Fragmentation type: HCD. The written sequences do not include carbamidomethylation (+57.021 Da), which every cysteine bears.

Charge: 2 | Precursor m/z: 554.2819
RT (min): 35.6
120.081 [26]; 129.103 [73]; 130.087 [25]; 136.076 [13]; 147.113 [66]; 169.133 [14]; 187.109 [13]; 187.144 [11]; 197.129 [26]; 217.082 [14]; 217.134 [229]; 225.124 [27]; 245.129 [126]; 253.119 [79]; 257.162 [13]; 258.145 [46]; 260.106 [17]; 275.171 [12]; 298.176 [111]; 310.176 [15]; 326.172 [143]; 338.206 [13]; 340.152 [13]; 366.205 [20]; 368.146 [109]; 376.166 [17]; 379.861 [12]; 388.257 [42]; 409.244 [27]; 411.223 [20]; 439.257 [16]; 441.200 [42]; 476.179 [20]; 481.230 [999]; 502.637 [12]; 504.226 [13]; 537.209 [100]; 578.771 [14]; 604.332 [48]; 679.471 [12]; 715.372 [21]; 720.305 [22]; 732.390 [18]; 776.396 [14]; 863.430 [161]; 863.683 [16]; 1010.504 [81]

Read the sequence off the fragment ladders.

With a charge of 2+, the precursor at m/z 554.2819 amounts to 1106.549 Da as a neutral molecule.

y ions, from the C-terminus, starting at water plus a proton (19.018):
y1 147.113: +128.095 = K
y2 275.171: +128.058 = Q
y3 388.257: +113.086 = L/I
y5 604.332: +216.075 = maybe D + T, or E + S; order not shown
y6 732.390: +128.058 = Q
y7 863.430: +131.040 = M
y8 1010.504: +147.074 = F
From the end of the y ladder to the whole peptide (MH+): 97.05 = P

b series, reading in from the N-terminus, initial value a proton (1.007):
b2 245.129: +244.122 = maybe F + P, or L/I + M; order not shown
b3 376.166: +131.037 = M
b4 504.226: +128.060 = Q
b6 720.305: +216.079 = maybe D + T, or E + S; order not shown
Last b ion to whole peptide (MH+, less water): 369.24 = a gap that this step does not resolve

Reading, N- to C-terminus: PFMQ<216.079>LQK (unresolved stretches are given as masses). Mass does not tell L from I, so L stands for either.

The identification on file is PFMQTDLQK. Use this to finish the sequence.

216.079 = TD (calculated 216.075)
The peptide's calculated mass is 1106.543 Da.

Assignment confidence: very high, 99%
Ion assignments: y1 = 147.11 | y2 = 275.17 | y3 = 388.26 | y5 = 604.33 | y6 = 732.39 | y7 = 863.43 | y8 = 1010.50 | b2 = 245.13 | b3 = 376.17 | b4 = 504.23 | b6 = 720.31 | y1-H2O = 129.10 | y1-NH3 = 130.09 | y2-H2O = 257.16 | y2-NH3 = 258.15 | y6-NH3 = 715.37 | a2 = 217.13 | int MQTD = 476.18 | imm. F = 120.08